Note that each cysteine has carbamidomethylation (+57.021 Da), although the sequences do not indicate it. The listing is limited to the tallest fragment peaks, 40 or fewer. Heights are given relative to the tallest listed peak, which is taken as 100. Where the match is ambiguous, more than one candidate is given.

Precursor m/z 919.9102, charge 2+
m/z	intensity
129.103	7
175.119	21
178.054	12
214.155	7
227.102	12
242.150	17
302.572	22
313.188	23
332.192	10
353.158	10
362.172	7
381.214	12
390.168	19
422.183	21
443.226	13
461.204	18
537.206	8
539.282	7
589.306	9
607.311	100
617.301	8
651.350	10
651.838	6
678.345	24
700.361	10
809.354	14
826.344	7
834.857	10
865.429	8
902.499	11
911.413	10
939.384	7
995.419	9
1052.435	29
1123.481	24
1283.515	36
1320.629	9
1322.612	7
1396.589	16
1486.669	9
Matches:
1. LGSGQLCAGGESGKDSCR, 99%
Theoretical neutral mass: 1837.8047 Da | Cleavages seen: 10 of 17 | Observed mass: 1837.806 Da | Order not fixed by the main ion series: L1-G2, S3-Q5, G10-E11, S12-K14, S16-C17
What each peak is: 175.12 = y1, 422.18 = y3, 443.23 = b5, 537.21 = y4, 539.28 = b6-NH3, 809.35 = y7, 826.34 = y16-NH3++, 834.86 = y16++, 995.42 = y9, 1052.44 = y10, 1123.48 = y11, 1283.52 = y12, 1396.59 = y13, 1486.67 = b16-H2O

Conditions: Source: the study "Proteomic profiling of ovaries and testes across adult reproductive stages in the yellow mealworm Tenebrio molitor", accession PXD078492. Species of origin: Tenebrio molitor. Enzymatic digestion was performed using trypsin. Note that the data were acquired on Q Exactive HF with HCD fragmentation.